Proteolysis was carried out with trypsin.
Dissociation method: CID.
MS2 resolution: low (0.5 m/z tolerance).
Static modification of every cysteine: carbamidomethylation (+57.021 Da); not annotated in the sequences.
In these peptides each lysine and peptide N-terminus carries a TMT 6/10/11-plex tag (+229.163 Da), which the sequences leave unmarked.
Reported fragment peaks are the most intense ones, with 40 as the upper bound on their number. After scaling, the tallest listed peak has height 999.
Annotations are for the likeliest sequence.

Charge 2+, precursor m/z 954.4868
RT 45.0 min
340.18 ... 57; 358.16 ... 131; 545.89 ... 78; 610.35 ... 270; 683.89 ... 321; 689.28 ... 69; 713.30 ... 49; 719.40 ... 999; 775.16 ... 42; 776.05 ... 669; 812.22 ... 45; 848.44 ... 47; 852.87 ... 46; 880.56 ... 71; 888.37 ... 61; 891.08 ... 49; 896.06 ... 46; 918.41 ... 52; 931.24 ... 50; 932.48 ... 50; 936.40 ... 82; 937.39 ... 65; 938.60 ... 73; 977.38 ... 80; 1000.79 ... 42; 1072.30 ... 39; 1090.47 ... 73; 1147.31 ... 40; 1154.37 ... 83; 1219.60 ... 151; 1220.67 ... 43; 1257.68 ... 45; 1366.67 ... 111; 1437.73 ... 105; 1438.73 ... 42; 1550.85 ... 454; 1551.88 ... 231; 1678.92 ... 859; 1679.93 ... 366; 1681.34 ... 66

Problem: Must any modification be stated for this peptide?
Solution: None.

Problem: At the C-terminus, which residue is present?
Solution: Asparagine, N.

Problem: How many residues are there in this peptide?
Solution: 15 residues in total.

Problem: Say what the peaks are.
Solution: 340.18 [y3-H2O]; 358.16 [y3]; 689.28 [y6]; 848.44 [b6]; 977.38 [b7]; 1090.47 [b8]; 1219.60 [b9]; 1220.67 [b9 M+1]; 1366.67 [b10]; 1437.73 [b11]; 1438.73 [b11 M+1]; 1550.85 [b12]; 1551.88 [b12 M+1]; 1678.92 [b13]; 1679.93 [b13 M+1]

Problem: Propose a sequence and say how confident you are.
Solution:
1. VTTMDAELEFAIQPN 99%

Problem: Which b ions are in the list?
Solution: b6, b7, b8, b9, b10, b11, b12 and b13.